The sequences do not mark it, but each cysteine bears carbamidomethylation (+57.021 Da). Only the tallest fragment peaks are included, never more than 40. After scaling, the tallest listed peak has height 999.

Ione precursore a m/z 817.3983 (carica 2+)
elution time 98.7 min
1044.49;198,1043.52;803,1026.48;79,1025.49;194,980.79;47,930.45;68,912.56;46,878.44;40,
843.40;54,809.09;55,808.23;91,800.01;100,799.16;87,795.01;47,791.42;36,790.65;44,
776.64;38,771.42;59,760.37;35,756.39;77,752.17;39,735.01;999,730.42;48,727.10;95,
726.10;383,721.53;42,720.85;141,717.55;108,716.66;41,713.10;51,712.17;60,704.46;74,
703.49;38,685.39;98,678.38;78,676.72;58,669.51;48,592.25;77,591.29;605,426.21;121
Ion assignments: 591.29 is y5 | 704.46 is y6 +L | 878.44 is y8 +SS | 756.39 is b6 | 843.40 is b7 +S | 930.45 is b8 +S | 1043.52 is b9 +L | 685.39 is b12++ +PDN | 735.01 is b13++ +V | 912.56 is b8-H2O | 1025.49 is b9-H2O | 808.23 is precursor-H2O++ | 592.25 is y5 iso1 | 1044.49 is b9 iso1
Interpretation: LYDNHISSLPDNVF
P(correct): 0.99
Competing matches: none in contention
Modified residues: none; Calculated mass: 1632.7784 Da; Mass error: +2.2 ppm; Bond coverage: 6 of 13; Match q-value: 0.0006; Protein: Leucine-rich repeat-containing protein 15 (LRRC15, Q8TF66); Position in protein: 300-313; Taxon: Homo sapiens; Precursor neutral mass: 1632.782 Da; Order not shown by the fragments: L1-I6, P10-N12

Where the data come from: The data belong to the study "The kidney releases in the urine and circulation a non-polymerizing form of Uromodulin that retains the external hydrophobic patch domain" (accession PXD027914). The sample under study is from Homo sapiens. Sample conditions: method: Orbitrap Fusion Lumos, chymotrypsin digest, CID. Peptides were produced with chymotrypsin as the protease. Ion dissociation was performed by CID. Expect fragment mass errors of up to 0.5 m/z.